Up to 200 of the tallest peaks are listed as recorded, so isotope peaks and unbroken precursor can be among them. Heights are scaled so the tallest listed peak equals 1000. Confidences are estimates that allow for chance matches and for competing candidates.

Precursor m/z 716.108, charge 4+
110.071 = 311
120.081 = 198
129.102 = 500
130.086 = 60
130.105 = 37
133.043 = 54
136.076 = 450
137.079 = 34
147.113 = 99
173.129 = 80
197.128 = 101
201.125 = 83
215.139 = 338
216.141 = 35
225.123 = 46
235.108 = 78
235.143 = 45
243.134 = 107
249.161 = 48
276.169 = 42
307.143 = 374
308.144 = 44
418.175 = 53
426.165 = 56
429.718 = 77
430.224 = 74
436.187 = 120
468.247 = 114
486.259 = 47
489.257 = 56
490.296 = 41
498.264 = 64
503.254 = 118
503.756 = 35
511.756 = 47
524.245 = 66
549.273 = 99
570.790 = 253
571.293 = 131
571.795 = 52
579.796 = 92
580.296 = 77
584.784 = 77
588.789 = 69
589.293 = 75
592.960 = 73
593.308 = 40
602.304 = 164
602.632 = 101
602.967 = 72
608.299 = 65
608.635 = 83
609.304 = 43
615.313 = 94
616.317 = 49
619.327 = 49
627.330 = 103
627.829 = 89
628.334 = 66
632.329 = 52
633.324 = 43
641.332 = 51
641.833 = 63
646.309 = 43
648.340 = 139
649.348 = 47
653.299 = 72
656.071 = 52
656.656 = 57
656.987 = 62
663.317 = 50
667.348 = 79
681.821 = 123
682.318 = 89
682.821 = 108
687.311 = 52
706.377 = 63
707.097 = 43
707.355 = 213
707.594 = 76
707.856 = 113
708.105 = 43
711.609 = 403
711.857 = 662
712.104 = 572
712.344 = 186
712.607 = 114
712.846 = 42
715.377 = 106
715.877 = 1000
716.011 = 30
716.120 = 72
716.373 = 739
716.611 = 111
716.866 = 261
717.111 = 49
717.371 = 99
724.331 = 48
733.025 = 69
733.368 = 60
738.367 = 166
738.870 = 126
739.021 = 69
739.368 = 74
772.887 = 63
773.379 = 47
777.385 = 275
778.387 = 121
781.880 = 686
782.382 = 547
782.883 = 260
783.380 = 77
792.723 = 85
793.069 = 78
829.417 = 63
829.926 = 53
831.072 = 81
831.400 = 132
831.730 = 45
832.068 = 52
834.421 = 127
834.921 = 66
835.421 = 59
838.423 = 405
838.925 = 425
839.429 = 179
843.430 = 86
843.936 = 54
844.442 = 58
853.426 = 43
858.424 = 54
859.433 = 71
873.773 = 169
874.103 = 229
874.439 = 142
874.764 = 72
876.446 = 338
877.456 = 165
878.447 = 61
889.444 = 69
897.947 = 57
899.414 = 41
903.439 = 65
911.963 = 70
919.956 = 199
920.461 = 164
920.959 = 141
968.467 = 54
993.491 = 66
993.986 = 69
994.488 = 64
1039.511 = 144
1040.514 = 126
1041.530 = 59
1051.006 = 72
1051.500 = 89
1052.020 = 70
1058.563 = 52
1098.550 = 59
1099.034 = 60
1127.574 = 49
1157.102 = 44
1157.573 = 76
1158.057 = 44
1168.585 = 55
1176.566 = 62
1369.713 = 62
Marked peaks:
147.113 → y_1 +K
307.143 → y_2 +C(cam)
436.187 → y_3 +E
549.273 → y_4 +L
648.340 → y_5 +V
777.385 → y_6 +E
1039.511 → y_8 +YV
1176.566 → y_9 +H
588.789 → y_9++
646.309 → y_10++ +D
681.821 → y_11++ +A
738.367 → y_12++ +I
781.880 → y_13++ +S
838.423 → y_14++ +L
919.956 → y_15++ +Y
1051.006 → y_17++ +DF
792.723 → y_19+++ +FK
831.072 → y_20+++ +D
873.773 → y_21+++ +K
243.134 → b_2 +EI
486.259 → b_4 +KD
633.324 → b_5 +F
876.446 → b_7 +KD
843.430 → b_14++
911.963 → b_15++ +H
608.299 → b_15+++
993.491 → b_16++ +Y
129.102 → y_1-H2O
130.086 → y_1-NH3
418.175 → y_3-H2O
511.756 → y_8-NH3++
579.796 → y_9-H2O++
772.887 → y_13-H2O++
829.417 → y_14-H2O++
225.123 → b_2-H2O
468.247 → b_4-H2O
615.313 → b_5-H2O
858.424 → b_7-H2O
859.433 → b_7-NH3
429.718 → b_7-H2O++
503.254 → b_8-H2O++
1168.585 → b_9-H2O
584.784 → b_9-H2O++
641.332 → b_10-H2O++
641.833 → b_10-NH3++
834.421 → b_14-H2O++
903.439 → b_15-NH3++
1098.550 → b_18-H2O++
1099.034 → b_18-NH3++
215.139 → a_2
711.609 → precursor-H2O++++
711.857 → precursor-NH3++++
173.129 → internal LS-CO
201.125 → internal LS
276.169 → internal FK
426.165 → internal DFY
110.071 → imm(H)
120.081 → imm(F)
133.043 → imm(C(cam))
136.076 → imm(Y)
130.105 → y_1-H2O isotope
137.079 → imm(Y) isotope
216.141 → a_2 isotope
308.144 → y_2 isotope
503.756 → b_8-H2O++ isotope
580.296 → y_9-H2O++ isotope
589.293 → y_9++ isotope
608.635 → b_15+++ isotope
616.317 → b_5-H2O isotope
649.348 → y_5 isotope
682.318 → y_11++ isotope
682.821 → y_11++ 2nd isotope
712.104 → precursor-NH3++++ isotope
738.870 → y_12++ isotope
739.368 → y_12++ 2nd isotope
778.387 → y_6 isotope
782.382 → y_13++ isotope
782.883 → y_13++ 2nd isotope
783.380 → y_13++ 3rd isotope
831.400 → y_20+++ isotope
831.730 → y_20+++ 2nd isotope
832.068 → y_20+++ 3rd isotope
834.921 → b_14-H2O++ isotope
835.421 → b_14-H2O++ 2nd isotope
838.925 → y_14++ isotope
839.429 → y_14++ 2nd isotope
843.936 → b_14++ isotope
844.442 → b_14++ 2nd isotope
874.103 → y_21+++ isotope
874.439 → y_21+++ 2nd isotope
877.456 → b_7 isotope
920.461 → y_15++ isotope
920.959 → y_15++ 2nd isotope
993.986 → b_16++ isotope
994.488 → b_16++ 2nd isotope
1040.514 → y_8 isotope
1051.500 → y_17++ isotope
Proposed peptide: EIKDFKDFYLSIADHYVEVLEC(cam)K (99%)
Elemental formula: C132H197N29O40S
Theoretical neutral mass: 2860.3993 Da
Share of listed intensity explained: 66%
Backbone bonds with an ion: 21 of 22
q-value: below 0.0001
Protein match: Cartilage-associated protein (Crtap, Q9CYD3)
Residues: 251-273
Measured neutral mass: 2860.403 Da
Order taken from the database: E1-I2

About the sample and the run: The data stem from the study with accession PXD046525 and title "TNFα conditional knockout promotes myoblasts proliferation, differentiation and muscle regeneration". Material from Mus musculus was analysed. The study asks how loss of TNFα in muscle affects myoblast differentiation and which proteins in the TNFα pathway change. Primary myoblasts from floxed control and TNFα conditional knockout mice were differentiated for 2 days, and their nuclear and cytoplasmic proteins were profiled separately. Sample details: material: primary myoblasts; genotype: floxed control (Tnf flox); time: 2 days differentiation; extract: cytoplasmic protein fraction. Proteins were subjected to digestion with trypsin. Note that the data were acquired on Orbitrap Exploris 480 with HCD fragmentation.